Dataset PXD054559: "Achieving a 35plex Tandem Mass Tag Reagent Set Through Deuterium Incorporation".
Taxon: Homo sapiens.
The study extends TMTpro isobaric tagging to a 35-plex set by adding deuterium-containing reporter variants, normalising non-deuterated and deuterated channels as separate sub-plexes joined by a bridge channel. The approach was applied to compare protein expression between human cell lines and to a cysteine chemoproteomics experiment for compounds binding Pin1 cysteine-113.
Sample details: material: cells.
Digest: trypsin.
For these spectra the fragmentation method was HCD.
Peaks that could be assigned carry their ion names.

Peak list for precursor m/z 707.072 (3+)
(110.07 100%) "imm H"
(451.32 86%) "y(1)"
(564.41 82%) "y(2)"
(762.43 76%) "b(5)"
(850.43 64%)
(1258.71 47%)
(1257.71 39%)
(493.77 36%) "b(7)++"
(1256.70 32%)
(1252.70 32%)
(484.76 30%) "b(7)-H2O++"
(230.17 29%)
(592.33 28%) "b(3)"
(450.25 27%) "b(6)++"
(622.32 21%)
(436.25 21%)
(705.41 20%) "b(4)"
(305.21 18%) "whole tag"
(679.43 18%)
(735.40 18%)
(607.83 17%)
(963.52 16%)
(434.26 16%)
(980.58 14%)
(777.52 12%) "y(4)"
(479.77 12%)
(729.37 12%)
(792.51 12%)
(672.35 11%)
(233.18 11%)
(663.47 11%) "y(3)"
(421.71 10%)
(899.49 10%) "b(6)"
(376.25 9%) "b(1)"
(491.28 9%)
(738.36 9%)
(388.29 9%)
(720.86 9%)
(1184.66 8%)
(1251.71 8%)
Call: [TMTpro]-ASELGHSLNENVLK[TMTpro]
Estimated probability: 99%
Modifications: a TMTpro tag on the N-terminus and a TMTpro tag on K14; Chemical formula: C80[13C]14H157N21[15N]4O29; Backbone bonds with an ion: 10 of 13; Source protein: ADP-ribosylation factor GTPase-activating protein 1 (ARFGAP1, Q8N6T3); Residues: 240-253; Taxon: Homo sapiens